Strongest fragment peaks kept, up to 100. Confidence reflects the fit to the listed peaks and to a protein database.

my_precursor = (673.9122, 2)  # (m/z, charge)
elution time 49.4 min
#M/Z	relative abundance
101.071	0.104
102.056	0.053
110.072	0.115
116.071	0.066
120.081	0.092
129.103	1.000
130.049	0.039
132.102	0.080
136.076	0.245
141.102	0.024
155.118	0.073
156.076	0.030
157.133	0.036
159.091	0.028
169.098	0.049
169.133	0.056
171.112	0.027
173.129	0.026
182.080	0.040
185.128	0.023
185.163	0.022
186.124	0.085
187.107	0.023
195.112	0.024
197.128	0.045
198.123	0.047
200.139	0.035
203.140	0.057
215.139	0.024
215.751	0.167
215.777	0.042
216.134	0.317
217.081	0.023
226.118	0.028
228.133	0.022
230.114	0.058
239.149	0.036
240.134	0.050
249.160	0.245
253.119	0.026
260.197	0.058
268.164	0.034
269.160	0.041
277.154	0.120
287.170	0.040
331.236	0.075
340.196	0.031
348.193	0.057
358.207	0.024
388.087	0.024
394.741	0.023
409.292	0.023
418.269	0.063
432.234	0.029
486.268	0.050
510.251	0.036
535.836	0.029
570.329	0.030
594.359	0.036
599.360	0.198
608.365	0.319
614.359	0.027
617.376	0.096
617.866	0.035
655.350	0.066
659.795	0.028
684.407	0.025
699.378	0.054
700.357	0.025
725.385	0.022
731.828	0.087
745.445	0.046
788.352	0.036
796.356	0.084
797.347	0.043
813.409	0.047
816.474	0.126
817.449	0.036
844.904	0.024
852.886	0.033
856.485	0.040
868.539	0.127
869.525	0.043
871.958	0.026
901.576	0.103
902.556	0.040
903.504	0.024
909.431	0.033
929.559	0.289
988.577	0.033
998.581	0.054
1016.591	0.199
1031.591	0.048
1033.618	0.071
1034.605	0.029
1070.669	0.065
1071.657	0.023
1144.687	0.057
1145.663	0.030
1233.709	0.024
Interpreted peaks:
ion	m/z
y1 +L	132.102
y2 +A	203.140
y3 +K	331.236
y4 +S	418.269
y10	1070.669
y10++	535.836
b2 +IY	277.154
b3 +A	348.193
b5 +IR	617.376
b6 +Q	745.445
b7 +A	816.474
b8 +I	929.559
b9 +S	1016.591
b10 +K	1144.687
b11++ +A	608.365
y2-H2O	185.128
y8-H2O	868.539
y8-NH3	869.525
b9-H2O	998.581
a2	249.160
int. SKA-H2O	269.160
int. SKA	287.170
imm. Q	101.071
imm. Y	136.076
Proposed sequence: IYAIRQAISKAL
Chance of being right: 0.99
Modifications: none; Monoisotopic mass: 1345.8082 Da; Mass error: +1.2 ppm; Intensity explained: 36%; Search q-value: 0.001; Taxon: Hermetia illucens; Observed mass: 1345.810 Da

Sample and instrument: organism=Hermetia illucens. The study looks for antimicrobial peptides that black soldier fly larvae make when challenged with the sulfate-reducing bacterium Desulfovibrio vulgaris. Fifth-instar larvae injected with D. vulgaris were compared with untreated control larvae by peptidomics, and upregulated peptides were screened as antimicrobial candidates. No protease digestion was performed before the peptides were measured. Fragmentation by HCD; spectra measured on Q Exactive HF-X.